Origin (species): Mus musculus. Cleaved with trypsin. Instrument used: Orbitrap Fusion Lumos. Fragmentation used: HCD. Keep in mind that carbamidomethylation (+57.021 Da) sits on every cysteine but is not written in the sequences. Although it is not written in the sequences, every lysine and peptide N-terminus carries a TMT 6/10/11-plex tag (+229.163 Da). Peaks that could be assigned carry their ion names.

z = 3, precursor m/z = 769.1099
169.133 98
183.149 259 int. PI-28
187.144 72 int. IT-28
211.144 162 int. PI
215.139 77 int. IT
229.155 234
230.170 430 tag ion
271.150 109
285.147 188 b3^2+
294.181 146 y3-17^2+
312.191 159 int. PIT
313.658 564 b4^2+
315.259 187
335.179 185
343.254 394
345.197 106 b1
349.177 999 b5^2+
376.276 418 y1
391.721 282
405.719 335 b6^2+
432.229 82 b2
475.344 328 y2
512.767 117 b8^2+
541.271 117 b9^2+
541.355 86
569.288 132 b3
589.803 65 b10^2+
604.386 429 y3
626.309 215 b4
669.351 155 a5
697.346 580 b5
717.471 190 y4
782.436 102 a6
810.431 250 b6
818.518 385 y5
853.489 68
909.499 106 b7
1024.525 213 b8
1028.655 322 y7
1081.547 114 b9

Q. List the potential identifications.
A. DSHGAIVDGPVPITIEVK
Estimated confidence: confident, 99%
Lower-ranked matches: nothing close

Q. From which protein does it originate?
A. Cadherin-17 (Cdh17, Q9R100), residues 99 to 116.

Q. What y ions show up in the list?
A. y1, y2, y3, y4, y5 and y7.